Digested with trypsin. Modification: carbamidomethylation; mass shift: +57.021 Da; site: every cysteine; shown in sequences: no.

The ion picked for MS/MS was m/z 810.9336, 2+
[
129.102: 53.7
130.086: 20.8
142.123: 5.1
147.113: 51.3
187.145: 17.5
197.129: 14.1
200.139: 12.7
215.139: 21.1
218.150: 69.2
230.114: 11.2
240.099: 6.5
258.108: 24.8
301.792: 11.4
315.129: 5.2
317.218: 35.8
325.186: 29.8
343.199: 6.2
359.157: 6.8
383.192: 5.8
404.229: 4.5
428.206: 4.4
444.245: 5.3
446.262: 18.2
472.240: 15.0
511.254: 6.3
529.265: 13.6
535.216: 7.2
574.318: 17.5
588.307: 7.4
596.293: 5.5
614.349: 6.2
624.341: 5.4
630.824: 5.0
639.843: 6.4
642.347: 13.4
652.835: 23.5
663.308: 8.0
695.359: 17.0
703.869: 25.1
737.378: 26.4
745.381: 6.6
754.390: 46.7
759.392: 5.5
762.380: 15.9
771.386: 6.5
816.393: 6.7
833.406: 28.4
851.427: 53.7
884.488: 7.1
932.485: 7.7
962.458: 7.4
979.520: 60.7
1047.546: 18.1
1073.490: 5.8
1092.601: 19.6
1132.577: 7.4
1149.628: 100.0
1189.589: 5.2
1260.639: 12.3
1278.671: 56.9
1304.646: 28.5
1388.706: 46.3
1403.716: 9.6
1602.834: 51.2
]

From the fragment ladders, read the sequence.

The precursor's neutral mass is 1619.853 Da, given m/z 810.9336 and charge 2+.

In the y series, reading runs from the C-terminus and begins at water plus a proton (19.018):
y1 147.113: +128.095 = K
y2 218.150: +71.037 = A
y3 317.218: +99.068 = V
y4 446.262: +129.044 = E
y5 574.318: +128.056 = Q
y6 737.378: +163.060 = Y
y7 851.427: +114.049 = N
y8 979.520: +128.093 = K
y9 1092.601: +113.081 = L/I
y10 1149.628: +57.027 = G
y11 1278.671: +129.043 = E
Step from the last y ion to MH+: 342.19 = a gap consistent with R + W

b series read N-terminus first; origin at a proton (1.007):
b2 215.139: +214.132 = a gap consistent with L/I + T
b3 343.199: +128.060 = Q
b4 472.240: +129.041 = E
b5 529.265: +57.025 = G
b6 642.347: +113.082 = L/I
b8 884.488: +242.141 = a gap consistent with E + L/I, or K + N
b9 1047.546: +163.058 = Y
b11 1304.646: +257.100 = a gap consistent with A + W, or C(+57.02) + P, or E + Q
b12 1403.716: +99.070 = V
Last b -> MH+ - H2O (whole peptide): 199.13 = a gap consistent with A + K

Result: [214.132 Da]QEGLKNYQEVAK, incomplete where a mass is shown. Mass does not tell L from I, so L stands for either.

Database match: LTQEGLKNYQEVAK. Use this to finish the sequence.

214.132 = LT (calculated 214.132)
The peptide's calculated mass is 1619.852 Da.

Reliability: confident, 99%
Matched peaks: y10 1149.628, y2 218.150, y8 979.520, y11 1278.671, y7 851.427, y1-H2O 129.102, y1 147.113, y13 2+ 754.390, y12-H2O 1388.706, y3 317.218, b3-H2O 325.186, b11 1304.646, y7-H2O 833.406, y6 737.378, y12 2+ 703.869, internal QE 258.108, b11 2+ 652.835, b2 215.139, y1-NH3 130.086, y9 1092.601, y4 446.262, b9 1047.546, y5 574.318, a2 187.145, y12-NH3 2+ 695.359, b4 472.240, b2-H2O 197.129, b5 529.265, b6 642.347, y2-H2O 200.139, internal TQ 230.114, b12 1403.716, b10 2+ 588.307, internal NYQE 535.216, b8 884.488, internal TQE 359.157, y13-H2O 2+ 745.381, internal QE-H2O 240.099, y11 2+ 639.843, b5-H2O 511.254, b3 343.199, a6 614.349, b6-H2O 624.341, a4 444.245, internal QEG 315.129